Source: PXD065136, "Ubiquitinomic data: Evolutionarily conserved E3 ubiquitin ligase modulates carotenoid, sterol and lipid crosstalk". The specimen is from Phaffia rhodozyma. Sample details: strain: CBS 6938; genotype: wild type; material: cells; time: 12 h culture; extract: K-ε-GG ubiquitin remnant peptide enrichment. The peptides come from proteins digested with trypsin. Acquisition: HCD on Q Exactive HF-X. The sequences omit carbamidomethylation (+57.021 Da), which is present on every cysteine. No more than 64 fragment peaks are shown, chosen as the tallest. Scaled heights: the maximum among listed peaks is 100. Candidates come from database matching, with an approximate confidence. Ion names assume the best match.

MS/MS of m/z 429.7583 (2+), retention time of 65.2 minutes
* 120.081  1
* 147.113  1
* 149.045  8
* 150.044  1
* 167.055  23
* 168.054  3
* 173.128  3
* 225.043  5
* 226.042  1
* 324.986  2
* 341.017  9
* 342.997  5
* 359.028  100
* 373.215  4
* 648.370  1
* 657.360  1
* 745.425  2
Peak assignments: 147.113 = y1, 373.215 = y6²⁺, 648.370 = y5, 745.425 = y6
Peptide: IPWTLTK
Confidence: very likely, 90%
Competing matches: none found
PTMs: none; Monoisotopic mass: 857.5011 Da; Precursor mass error: +1.1 ppm; Matched intensity: 5%; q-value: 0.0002; Measured neutral mass: 857.502 Da; Stretches of unproven order: W3-T6